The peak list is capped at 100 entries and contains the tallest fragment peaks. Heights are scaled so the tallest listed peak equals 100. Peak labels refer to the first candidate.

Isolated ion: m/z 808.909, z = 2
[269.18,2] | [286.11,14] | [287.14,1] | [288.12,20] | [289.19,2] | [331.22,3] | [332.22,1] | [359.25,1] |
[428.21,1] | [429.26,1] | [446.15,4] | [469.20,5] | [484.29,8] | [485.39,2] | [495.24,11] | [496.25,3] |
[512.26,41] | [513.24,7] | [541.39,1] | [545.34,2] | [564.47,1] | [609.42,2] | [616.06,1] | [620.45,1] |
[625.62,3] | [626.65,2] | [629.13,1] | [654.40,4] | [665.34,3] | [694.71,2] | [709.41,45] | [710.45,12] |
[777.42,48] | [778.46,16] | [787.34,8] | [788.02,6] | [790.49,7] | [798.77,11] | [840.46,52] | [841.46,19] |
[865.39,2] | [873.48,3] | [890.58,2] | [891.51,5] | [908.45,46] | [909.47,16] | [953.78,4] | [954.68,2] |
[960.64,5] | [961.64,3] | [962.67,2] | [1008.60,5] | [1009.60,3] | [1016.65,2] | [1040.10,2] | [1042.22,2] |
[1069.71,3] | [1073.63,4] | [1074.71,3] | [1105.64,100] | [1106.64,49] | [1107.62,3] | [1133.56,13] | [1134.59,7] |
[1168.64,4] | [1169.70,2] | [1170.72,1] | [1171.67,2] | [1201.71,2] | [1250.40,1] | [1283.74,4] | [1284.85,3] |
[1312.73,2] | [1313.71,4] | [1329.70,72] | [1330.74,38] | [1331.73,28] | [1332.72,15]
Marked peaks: 288.12 [y3]; 484.29 [y5]; 709.41 [y7]; 840.46 [y8]; 1008.60 [y10]; 1105.64 [y11]; 1331.73 [y13]; 286.11 [b3]; 512.26 [b5]; 777.42 [b8]; 908.45 [b9]; 1133.56 [b11]; 1329.70 [b13]; 1313.71 [y13-H2O]; 269.18 [b3-NH3]; 495.24 [b5-NH3]; 890.58 [b9-H2O]; 891.51 [b9-NH3]; 1312.73 [b13-NH3]; 485.39 [y5 13C]; 496.25 [b5-NH3 13C]; 513.24 [b5 13C]; 710.45 [y7 13C]; 778.46 [b8 13C]; 841.46 [y8 13C]; 909.47 [b9 13C]; 1009.60 [y10 13C]; 1106.64 [y11 13C]; 1134.59 [b11 13C]; 1330.74 [b13 13C]; 1332.72 [y13 13C]
Leading candidate: GGK(carb)PEPPAMPQPVPTA
Est. probability: 0.50
Next best: (carb)-GGKPEPPAMPQPVPTA 0.35
Same sequence; the site is what is uncertain.
Observed mass: 1615.803 Da

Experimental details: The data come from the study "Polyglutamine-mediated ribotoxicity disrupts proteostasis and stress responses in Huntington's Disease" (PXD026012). The study's record names Homo sapiens and Mus musculus. Sample details: method: CID, ion trap MS/MS peak list (MaxQuant). The protein sample was treated with trypsin for digestion. Fragments were measured at unit resolution, so match them within 0.5 m/z.